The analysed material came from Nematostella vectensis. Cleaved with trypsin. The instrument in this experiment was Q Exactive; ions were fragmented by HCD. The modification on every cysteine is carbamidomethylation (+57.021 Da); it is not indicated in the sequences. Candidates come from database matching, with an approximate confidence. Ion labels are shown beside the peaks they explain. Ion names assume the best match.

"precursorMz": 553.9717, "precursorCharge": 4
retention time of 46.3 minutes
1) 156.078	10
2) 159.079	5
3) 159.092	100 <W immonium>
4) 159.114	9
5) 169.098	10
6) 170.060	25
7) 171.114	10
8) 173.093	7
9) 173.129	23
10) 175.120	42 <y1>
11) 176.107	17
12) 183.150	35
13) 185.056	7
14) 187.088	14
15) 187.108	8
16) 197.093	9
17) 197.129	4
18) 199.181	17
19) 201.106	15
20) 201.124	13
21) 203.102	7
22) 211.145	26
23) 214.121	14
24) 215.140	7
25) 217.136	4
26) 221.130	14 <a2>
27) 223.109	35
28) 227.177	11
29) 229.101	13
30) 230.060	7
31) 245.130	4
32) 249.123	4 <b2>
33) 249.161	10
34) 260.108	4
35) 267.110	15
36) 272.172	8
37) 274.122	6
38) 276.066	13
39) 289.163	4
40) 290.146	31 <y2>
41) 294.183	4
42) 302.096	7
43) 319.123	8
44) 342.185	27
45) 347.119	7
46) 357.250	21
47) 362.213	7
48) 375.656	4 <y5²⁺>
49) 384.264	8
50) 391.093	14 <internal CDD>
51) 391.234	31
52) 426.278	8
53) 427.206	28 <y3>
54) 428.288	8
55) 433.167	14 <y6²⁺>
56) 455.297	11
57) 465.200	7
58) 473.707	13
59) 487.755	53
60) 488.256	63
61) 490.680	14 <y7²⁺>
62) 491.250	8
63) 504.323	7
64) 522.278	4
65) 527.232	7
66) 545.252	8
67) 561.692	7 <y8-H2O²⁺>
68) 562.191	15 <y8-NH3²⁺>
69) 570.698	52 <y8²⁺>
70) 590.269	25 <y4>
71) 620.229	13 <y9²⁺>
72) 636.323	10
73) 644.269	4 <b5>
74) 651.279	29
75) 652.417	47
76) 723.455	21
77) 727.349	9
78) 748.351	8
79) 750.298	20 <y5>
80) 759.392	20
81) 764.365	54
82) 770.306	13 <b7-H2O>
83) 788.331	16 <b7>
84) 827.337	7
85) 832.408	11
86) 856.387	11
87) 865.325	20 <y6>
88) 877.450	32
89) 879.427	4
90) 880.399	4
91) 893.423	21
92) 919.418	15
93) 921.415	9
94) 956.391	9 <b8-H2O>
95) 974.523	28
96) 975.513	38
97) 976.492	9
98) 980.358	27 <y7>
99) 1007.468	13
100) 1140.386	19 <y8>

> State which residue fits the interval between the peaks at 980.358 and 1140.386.
With a residue mass of 160.031, cysteine (C) with carbamidomethylation matches the gap of 160.028.

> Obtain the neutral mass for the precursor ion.
From (m/z − 1.00728) × 4 we get 2211.858 Da.

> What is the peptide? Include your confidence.
FTEHEGSWVCDDCYHDR (0.99)

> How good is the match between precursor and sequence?
That is an error of +9.1 ppm, since the calculated m/z is 553.9666.

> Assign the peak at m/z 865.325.
At m/z 865.325: y6, corresponding to the last 6 residues (DCYHDR), charge 1+.

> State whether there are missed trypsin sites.
No missed sites.

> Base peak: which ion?
Identity of m/z 159.092: W immonium - the immonium ion of tryptophan.